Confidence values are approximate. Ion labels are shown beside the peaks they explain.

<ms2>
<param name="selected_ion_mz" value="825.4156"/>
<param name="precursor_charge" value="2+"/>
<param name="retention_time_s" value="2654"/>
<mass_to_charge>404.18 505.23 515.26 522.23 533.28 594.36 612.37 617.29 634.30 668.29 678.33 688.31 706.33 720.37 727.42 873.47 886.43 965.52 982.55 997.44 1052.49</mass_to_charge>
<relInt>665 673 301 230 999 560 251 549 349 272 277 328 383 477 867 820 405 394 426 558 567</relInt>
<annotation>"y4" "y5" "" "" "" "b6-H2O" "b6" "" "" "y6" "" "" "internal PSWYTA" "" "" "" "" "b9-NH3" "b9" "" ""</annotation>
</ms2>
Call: IGILNTPSWYTAGEQ
Confidence in the match: probable
Elemental formula: C75H112N18O24
Monoisotopic mass: 1648.8097 Da
Precursor mass error: +4.2 ppm
Bond coverage: 4 of 14

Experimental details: The analysed material came from Arabidopsis thaliana. Sample conditions: strain: Col-0; time: 2.5 weeks growth; medium: soil, 16 hour photoperiod. Protease used: trypsin. The measurements were made on Q Exactive.